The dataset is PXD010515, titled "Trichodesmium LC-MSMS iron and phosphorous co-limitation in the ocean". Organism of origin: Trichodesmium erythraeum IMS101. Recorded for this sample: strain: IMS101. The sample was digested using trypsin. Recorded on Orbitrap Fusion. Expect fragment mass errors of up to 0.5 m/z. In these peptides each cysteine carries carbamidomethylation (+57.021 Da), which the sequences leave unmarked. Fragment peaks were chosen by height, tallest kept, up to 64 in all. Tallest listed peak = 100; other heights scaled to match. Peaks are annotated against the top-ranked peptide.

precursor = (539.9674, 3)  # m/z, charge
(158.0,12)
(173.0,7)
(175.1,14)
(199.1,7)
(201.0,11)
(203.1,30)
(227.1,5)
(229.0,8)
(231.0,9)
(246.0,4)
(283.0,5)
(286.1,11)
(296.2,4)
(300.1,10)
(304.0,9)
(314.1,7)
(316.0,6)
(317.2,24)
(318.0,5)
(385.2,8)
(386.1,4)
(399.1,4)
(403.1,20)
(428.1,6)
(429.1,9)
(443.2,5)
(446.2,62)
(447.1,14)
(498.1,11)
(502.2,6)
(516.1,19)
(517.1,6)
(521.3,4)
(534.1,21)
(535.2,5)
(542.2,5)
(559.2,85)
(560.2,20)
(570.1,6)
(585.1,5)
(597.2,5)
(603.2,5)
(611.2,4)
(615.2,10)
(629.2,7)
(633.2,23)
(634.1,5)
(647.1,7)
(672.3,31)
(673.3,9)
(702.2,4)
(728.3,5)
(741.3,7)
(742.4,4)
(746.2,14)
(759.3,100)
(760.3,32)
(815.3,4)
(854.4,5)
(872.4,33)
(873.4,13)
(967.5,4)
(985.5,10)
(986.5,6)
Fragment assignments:
y1 +R: 175.1
y2 +A: 246.0
y3 +A: 317.2
y4 +E: 446.2
y5 +L: 559.2
y6 +L: 672.3
y7 +S: 759.3
y8 +L: 872.4
y9 +L: 985.5
b2 +MV: 231.0
b5 +SSE: 534.1
b6 +V: 633.2
b7 +L: 746.2
y1-NH3: 158.0
y2-NH3: 229.0
y4-NH3: 429.1
y5-NH3: 542.2
y7-H2O: 741.3
y8-H2O: 854.4
y9-H2O: 967.5
b5-H2O: 516.1
b6-H2O: 615.2
b7-H2O: 728.3
b10-H2O²⁺: 521.3
a2 or b4²⁺: 203.1
b3-H2O or y3-NH3: 300.1
y4 M+1: 447.1
b5-H2O M+1: 517.1
b5 M+1: 535.2
y5 M+1: 560.2
b6 M+1: 634.1
y6 M+1: 673.3
y7 M+1: 760.3
y8 M+1: 873.4
y9 M+1: 986.5
Best hit: MVSSEVLLSLLEAAR (99%)
Formula: C70H124N18O23S
Calculated monoisotopic mass: 1616.8807 Da
Mass error: -0.2 ppm
Matched intensity: 78%
Cleavages seen: 11 of 14
From protein: Nitroreductase (Tery_3562, Q10YM8)
Location: 28-42